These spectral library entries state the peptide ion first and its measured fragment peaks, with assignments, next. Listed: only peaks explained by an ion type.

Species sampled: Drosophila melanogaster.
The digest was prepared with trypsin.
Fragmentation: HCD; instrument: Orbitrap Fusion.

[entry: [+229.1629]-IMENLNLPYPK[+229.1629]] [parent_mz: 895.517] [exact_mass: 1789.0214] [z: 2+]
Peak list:
136.075 46 <Imm-Y>
216.097 17 <EN-CO internal>
228.134 34 <NL internal>
230.169 999 <tag ion>
244.092 27 <EN internal>
315.258 172 <a1>
343.253 291 <b1>
376.274 314 <y1>
473.327 670 <y2>
474.293 100 <b2>
575.340 27 <a3>
603.335 113 <b3>
618.375 33 <y3-H2O>
636.391 67 <y3>
717.378 245 <b4>
733.442 269 <y4>
802.468 81 <a5>
830.462 144 <b5>
846.525 54 <y5>
916.508 44 <a6>
944.503 353 <b6>
960.567 31 <y6>
1029.594 55 <a7>
1057.587 185 <b7>
1317.702 32 <b9>
How sure: firm, 99%

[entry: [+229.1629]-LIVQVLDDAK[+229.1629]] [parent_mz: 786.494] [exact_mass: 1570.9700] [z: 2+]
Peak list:
228.134 41 <VQ internal>
230.170 999 <tag ion>
315.259 245 <a1>
341.218 34 <IVQ internal>
343.254 543 <b1>
376.275 336 <y1>
428.343 85 <a2>
447.312 440 <y2>
456.338 418 <b2>
500.282 30 <y7-H2O^2>
527.412 34 <a3>
555.406 241 <b3>
562.339 227 <y3>
655.469 52 <a4>
677.367 165 <y4>
683.464 288 <b4>
782.533 145 <b5>
790.450 190 <y5>
889.519 127 <y6>
895.617 59 <b6>
1000.550 59 <y7-NH3>
1010.643 72 <b7>
1017.576 108 <y7>
1116.644 143 <y8>
1125.671 109 <b8>
1229.736 80 <y9>
How sure: firm, 99%